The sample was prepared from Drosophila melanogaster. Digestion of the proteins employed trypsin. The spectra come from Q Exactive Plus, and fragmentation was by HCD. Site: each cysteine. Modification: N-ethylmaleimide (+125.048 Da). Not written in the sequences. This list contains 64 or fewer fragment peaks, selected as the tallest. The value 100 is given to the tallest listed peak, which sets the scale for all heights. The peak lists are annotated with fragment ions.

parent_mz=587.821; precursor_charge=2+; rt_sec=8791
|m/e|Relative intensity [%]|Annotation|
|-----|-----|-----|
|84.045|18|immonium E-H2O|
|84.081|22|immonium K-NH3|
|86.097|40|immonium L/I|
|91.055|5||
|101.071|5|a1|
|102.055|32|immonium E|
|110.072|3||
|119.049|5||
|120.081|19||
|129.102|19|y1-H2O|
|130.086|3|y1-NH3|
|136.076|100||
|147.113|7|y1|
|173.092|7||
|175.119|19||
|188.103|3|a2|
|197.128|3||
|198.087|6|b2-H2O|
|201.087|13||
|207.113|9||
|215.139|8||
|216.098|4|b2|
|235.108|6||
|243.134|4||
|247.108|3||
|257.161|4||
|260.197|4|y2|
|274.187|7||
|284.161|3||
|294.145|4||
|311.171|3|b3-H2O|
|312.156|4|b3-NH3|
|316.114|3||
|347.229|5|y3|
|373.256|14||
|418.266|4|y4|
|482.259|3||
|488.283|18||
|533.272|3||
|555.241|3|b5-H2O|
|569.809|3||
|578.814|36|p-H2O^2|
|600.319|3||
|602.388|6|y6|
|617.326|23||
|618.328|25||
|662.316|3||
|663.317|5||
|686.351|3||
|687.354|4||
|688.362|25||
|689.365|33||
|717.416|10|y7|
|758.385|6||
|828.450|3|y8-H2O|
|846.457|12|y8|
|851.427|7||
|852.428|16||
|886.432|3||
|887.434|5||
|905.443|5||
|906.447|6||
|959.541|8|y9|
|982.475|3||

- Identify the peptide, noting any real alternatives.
  QSIEDLAASLK
Confidence: 0.99

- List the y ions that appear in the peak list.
  y1, y2, y3, y4, y6, y7, y8 and y9.